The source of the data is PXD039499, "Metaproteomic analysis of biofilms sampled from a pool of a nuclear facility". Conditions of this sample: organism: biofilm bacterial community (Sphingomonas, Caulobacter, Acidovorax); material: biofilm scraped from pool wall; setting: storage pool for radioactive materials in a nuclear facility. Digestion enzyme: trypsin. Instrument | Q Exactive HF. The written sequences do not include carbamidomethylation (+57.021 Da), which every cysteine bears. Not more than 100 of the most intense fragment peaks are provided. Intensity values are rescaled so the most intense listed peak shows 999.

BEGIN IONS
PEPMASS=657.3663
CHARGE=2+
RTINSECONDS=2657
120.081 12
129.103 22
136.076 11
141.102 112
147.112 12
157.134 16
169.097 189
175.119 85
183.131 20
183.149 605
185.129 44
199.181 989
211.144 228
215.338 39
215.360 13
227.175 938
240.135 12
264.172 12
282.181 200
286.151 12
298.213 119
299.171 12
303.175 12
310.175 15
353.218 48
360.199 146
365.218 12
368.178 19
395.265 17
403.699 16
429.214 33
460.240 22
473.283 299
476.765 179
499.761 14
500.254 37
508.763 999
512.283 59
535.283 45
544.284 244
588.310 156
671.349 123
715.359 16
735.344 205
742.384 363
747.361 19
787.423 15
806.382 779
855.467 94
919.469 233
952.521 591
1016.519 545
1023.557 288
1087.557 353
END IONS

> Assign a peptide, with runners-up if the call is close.
LIAPIAM(+15.99)DIGQR, 0.99

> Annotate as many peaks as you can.
141.102  internal AP-28
157.134  internal IA-28
169.097  internal AP
175.119  y1
183.149  internal PI-28
185.129  internal IA
199.181  a2
211.144  internal PI
227.175  b2
282.181  internal IAP
286.151  y2-17
298.213  b3
299.171  internal IGQ
303.175  y2
353.218  internal APIA
360.199  y3
368.178  y6^2+
395.265  b4
403.699  y7^2+
429.214  internal PIAM(+15.99)
460.240  y8^2+
473.283  y4
476.765  y9-64^2+
499.761  y9-18^2+
500.254  y9-17^2+
508.763  y9^2+
512.283  y10-64^2+
544.284  y10^2+
588.310  y5
671.349  y6-64
735.344  y6
742.384  y7-64
806.382  y7
855.467  y8-64
919.469  y8
952.521  y9-64
1016.519  y9
1023.557  y10-64
1087.557  y10